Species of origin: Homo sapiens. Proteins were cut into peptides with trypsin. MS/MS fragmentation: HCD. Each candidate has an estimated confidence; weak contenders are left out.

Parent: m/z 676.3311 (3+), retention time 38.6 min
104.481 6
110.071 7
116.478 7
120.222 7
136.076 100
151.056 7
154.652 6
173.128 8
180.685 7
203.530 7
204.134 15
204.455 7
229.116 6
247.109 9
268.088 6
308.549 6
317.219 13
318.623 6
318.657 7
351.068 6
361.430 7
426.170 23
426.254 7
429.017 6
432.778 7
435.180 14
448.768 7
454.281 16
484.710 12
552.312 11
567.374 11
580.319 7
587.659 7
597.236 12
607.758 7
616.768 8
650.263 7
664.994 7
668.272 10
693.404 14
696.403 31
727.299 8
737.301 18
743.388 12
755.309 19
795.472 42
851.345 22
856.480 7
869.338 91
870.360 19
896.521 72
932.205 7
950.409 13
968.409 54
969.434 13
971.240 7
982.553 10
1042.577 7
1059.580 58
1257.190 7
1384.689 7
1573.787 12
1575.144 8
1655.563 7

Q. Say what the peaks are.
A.
ion	m/z
y2	204.134
y3	317.219
y4	454.281
y6	696.403
y7	795.472
y8	896.521
y8++	448.768
y9	1059.580
b5	597.236
b6	668.272
b7	755.309
b8	869.338
b8++	435.180
b9	968.409
b9++	484.710
b11++	616.768
y9-NH3	1042.577
b6-H2O	650.263
b8-H2O	851.345
b8-H2O++	426.170
b9-H2O	950.409
b11-H2O++	607.758
a7	727.299
immonium H	110.071
immonium Y	136.076

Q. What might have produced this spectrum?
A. [Acetyl]-ESHNSASNVYTVELHIGK
ID confidence: almost certain, 99%
Not ruled out: none found

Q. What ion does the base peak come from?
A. The peak at m/z 136.076 is immonium Y: the immonium ion of tyrosine.

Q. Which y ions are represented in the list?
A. y2, y3, y4, y6, y7, y8 and y9.

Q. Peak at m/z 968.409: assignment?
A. The m/z 968.409 peak is b9, meaning the first 9 residues (ESHNSASNV), charge 1+.